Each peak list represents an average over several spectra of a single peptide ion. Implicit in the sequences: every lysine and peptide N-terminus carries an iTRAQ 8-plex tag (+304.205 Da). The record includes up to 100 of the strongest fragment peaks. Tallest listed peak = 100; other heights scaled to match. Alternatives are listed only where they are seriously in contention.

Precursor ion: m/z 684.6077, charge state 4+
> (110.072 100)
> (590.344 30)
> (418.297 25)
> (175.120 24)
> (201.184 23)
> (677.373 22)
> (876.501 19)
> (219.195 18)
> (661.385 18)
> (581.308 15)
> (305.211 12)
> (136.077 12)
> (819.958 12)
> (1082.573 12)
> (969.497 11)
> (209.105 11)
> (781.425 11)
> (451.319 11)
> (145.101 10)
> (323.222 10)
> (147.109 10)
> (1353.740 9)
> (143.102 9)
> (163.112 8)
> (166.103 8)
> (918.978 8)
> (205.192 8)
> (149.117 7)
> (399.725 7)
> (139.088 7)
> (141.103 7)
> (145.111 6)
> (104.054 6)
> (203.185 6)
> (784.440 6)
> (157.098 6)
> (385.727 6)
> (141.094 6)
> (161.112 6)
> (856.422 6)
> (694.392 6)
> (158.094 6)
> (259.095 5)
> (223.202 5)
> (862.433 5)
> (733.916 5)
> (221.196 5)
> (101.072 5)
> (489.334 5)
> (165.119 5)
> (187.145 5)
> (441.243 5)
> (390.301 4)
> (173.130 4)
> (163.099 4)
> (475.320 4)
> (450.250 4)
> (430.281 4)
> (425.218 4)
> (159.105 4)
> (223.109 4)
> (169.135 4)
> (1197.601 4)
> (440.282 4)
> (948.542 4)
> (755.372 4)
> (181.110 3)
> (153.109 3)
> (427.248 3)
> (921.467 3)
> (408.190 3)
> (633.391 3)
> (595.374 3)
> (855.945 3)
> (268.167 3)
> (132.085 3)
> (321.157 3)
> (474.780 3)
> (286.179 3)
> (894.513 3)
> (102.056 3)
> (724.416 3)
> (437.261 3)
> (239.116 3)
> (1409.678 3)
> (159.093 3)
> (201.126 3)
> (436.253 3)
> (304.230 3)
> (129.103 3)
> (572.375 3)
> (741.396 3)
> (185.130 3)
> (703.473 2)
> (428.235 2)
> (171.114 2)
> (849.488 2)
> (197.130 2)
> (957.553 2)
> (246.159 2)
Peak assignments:
175.120  y1 +R
425.218  y3 +SY
581.308  y5 +GV
694.392  y6 +L
781.425  y7 +S
894.513  y8 +L
1082.573  y10 +GM
1197.601  y11 +N[+0.9840]
1409.678  y13 +PD
862.433  y16++ +GTR
918.978  y17++ +I
969.497  y18++ +T
418.297  b1 +I
475.320  b2 +G
590.344  b3 +D
661.385  b4 +A
399.725  b5++ +H
450.250  b6++ +T
855.945  b14++
921.467  b15++ +M
158.094  y1-NH3
321.157  y2-NH3
408.190  y3-NH3
677.373  y6-NH3
876.501  y8-H2O
441.243  b6-H2O++
390.301  a1
633.391  a4
129.103  internal GV-CO
157.098  internal GV
171.114  internal IG
173.130  internal LS-CO
181.110  internal AH-CO
201.126  internal LS
209.105  internal AH
239.116  internal HT
104.054  imm M
110.072  imm H
136.077  imm Y
305.211  tag ion
Likeliest peptide: IGDAHTIGTRPDN[+0.9840]GMLSLGVSYR
Chance of being right: 99%
Close rivals: -
Modified residues: deamidation on N13
Calculated monoisotopic mass: 2734.4015 Da
Share of listed intensity explained: 57%
Bond coverage: 17 of 22
Species: Escherichia coli
Order not fixed by the main ion series: G8-R10, P11-D12, G19-V20, S21-Y22

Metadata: The sample analysed here came from Escherichia coli. Fragmentation used: HCD.